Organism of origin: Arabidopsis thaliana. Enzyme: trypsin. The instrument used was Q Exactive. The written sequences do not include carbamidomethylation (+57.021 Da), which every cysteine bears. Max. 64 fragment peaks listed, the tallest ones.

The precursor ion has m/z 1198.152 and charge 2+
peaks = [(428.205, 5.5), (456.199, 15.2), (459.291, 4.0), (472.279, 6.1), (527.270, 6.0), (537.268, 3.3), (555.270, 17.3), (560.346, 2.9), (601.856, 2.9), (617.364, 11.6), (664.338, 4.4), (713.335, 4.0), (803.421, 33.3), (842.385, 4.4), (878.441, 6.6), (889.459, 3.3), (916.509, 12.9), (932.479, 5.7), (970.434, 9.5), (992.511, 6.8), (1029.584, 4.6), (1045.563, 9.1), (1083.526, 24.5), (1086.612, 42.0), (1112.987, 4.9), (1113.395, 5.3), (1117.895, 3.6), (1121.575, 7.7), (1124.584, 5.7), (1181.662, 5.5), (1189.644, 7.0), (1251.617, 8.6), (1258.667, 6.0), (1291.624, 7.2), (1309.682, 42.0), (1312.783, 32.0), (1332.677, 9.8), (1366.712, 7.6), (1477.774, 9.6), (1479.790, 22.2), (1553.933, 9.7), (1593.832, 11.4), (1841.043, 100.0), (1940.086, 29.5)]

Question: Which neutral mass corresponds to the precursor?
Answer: It comes to 2394.289 Da, via (m/z − 1.00728) × 2.

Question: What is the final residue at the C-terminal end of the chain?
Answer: K, that is, lysine.

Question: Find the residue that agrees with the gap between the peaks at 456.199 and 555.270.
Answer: Subtraction gives 99.071, which matches the residue mass of valine (V) (99.068).

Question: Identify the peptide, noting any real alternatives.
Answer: GHNFVGTEQILLGLIGEGTGIAAK
Confidence in the match: firm

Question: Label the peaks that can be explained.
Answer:
459.291: y5
560.346: y6 +T
617.364: y7 +G
803.421: y9 +GE
916.509: y10 +I
1029.584: y11 +L
1086.612: y12 +G
1312.783: y14 +LL
1553.933: y16 +QI
1841.043: y19 +GTE
1940.086: y20 +V
456.199: b4
555.270: b5 +V
713.335: b7 +GT
842.385: b8 +E
970.434: b9 +Q
1083.526: b10 +I
1309.682: b12 +LL
1366.712: b13 +G
1479.790: b14 +L
1045.563: b21-NH3++
428.205: a4
527.270: a5
1189.644: p-NH3++

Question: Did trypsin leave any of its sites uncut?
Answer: The peptide contains none.

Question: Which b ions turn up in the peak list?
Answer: b4, b5, b7, b8, b9, b10, b12, b13 and b14.